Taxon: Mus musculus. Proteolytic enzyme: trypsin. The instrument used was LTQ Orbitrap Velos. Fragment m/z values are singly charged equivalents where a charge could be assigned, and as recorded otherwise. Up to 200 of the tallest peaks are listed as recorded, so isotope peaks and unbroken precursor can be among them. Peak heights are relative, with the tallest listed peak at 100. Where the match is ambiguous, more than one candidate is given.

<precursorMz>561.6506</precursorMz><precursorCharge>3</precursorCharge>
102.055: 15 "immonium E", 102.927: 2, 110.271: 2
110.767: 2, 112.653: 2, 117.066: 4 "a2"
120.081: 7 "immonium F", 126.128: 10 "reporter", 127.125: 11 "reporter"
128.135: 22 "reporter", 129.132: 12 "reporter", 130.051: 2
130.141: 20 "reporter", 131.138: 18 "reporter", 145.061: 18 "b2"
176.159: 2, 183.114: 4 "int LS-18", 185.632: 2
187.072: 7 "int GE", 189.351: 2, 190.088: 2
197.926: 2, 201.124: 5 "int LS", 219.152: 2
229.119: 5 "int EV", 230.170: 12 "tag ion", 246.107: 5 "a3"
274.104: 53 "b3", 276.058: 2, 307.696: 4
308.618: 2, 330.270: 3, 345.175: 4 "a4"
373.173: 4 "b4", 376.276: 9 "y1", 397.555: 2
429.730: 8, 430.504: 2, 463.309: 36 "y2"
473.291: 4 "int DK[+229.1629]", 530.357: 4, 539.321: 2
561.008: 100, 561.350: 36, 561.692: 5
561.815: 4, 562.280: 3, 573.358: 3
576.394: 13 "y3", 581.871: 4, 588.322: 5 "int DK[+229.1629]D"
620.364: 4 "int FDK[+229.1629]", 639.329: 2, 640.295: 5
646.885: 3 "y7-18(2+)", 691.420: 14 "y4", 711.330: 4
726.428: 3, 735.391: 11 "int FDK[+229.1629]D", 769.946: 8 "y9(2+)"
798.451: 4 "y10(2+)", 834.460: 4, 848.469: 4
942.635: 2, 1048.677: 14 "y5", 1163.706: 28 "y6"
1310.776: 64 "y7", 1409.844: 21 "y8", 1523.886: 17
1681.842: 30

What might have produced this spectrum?
#1 SGEVFDK[+229.1629]DLSK[+229.1629] (confident, 99%)

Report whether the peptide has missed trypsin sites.
After K7; 1 in total.